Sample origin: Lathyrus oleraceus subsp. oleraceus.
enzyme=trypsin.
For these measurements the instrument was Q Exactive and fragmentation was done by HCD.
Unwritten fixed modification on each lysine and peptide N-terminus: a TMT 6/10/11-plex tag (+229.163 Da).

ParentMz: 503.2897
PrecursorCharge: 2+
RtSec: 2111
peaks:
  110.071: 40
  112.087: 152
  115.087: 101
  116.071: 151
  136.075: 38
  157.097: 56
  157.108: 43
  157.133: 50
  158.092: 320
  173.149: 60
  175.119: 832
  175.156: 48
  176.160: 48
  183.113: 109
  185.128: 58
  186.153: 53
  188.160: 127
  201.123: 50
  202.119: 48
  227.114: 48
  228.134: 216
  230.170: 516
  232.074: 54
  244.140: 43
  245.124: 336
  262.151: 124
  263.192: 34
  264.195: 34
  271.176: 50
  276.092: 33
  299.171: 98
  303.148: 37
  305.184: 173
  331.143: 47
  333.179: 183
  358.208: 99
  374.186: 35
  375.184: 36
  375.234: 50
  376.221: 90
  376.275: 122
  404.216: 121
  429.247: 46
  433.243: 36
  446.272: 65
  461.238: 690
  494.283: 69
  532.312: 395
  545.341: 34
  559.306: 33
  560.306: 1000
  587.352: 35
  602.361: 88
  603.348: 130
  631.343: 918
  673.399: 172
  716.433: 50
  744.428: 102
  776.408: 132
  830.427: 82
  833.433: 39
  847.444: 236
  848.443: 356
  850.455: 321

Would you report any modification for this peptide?
The answer is no.

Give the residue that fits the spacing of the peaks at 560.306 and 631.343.
The step is 71.037; alanine (A) has residue mass 71.037 and matches it.

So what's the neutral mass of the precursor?
Taking the proton mass 1.00728 off the m/z and then multiplying by 2 gives 1004.565 Da.

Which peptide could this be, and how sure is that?
CAGVALSR
Estimated probability: 0.99

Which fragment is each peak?
175.119: y1; 262.151: y2; 375.234: y3; 446.272: y4; 545.341: y5; 602.361: y6; 673.399: y7; 333.179: b1; 404.216: b2; 461.238: b3; 560.306: b4; 631.343: b5; 744.428: b6; 157.108: y1-18; 158.092: y1-17; 244.140: y2-18; 245.124: y2-17; 358.208: y3-17; 429.247: y4-17; 305.184: a1; 376.221: a2; 433.243: a3; 532.312: a4; 603.348: a5; 716.433: a6; 494.283: parent-18^2; 157.097: internal GV; 157.133: internal AL-28; 183.113: internal LS-18; 185.128: internal AL; 201.123: internal LS; 228.134: internal AGV; 299.171: internal AGVA; 112.087: imm(R-17); 230.170: tag ion

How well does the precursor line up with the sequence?
The theoretical m/z is 503.2893, which gives an error of +0.9 ppm.